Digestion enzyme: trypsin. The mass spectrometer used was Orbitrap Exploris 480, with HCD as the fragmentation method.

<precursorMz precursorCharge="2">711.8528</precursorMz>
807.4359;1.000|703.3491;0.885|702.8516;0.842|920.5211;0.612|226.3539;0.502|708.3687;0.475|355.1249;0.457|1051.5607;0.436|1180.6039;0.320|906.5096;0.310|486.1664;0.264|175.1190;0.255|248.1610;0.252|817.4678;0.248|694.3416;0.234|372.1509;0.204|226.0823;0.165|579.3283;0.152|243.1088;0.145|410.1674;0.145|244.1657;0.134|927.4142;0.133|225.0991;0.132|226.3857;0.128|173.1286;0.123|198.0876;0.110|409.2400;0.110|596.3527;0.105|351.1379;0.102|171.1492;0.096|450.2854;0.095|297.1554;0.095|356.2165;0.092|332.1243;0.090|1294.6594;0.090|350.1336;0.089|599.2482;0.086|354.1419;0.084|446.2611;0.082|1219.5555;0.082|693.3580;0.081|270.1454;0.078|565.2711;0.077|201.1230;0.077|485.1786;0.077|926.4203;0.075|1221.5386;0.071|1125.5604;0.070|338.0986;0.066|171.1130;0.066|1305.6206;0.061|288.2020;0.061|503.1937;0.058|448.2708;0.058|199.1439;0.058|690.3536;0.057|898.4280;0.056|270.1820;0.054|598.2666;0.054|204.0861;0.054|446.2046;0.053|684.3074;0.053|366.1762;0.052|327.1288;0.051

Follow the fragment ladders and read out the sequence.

Since the precursor at m/z 711.8528 has charge 2+, its neutral mass is 1421.691 Da.

y ions: C-terminus first, starting mass water plus a proton (19.018):
y1 175.1190: +156.1012 = R
y3 450.2854: +275.1664 = a gap (could be F + K, in either order)
y4 579.3283: +129.0429 = E
y5 708.3687: +129.0404 = E
y6 807.4359: +99.0672 = V
y7 920.5211: +113.0852 = L/I
y8 1051.5607: +131.0396 = M
y9 1180.6039: +129.0432 = E
From the final y ion to the whole peptide (MH+): 242.09 = a gap (could be N + Q, in either order)

Take a proton (1.007) as the start and read the b series from the N-terminus:
b2 243.1088: +242.1015 = a gap (could be N + Q, in either order)
b3 372.1509: +129.0421 = E
b4 503.1937: +131.0428 = M

Together the steps give (242.1015 Da)EMLVEE(275.1664 Da)R, with each open stretch written as its mass. Mass does not tell L from I, so L stands for either.

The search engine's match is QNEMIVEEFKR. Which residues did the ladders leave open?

QN accounts for the 242.1015 gap (calc. 242.102).
FK accounts for the 275.1664 gap (calc. 275.163).
The peptide's calculated mass is 1421.697 Da.

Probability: 90%
Ions assigned: {"175.1190": "y_1", "225.0991": "b_2-H2O", "226.0823": "b_2-NH3", "243.1088": "b_2", "354.1419": "b_3-H2O", "355.1249": "b_3-NH3", "372.1509": "b_3", "450.2854": "y_3", "485.1786": "b_4-H2O", "486.1664": "b_4-NH3", "503.1937": "b_4", "579.3283": "y_4", "598.2666": "b_5-H2O", "599.2482": "b_5-NH3", "690.3536": "y_5-H2O", "702.8516": "prec-H2O^2", "703.3491": "prec-NH3^2", "708.3687": "y_5", "807.4359": "y_6", "920.5211": "y_7", "1051.5607": "y_8", "1180.6039": "y_9"}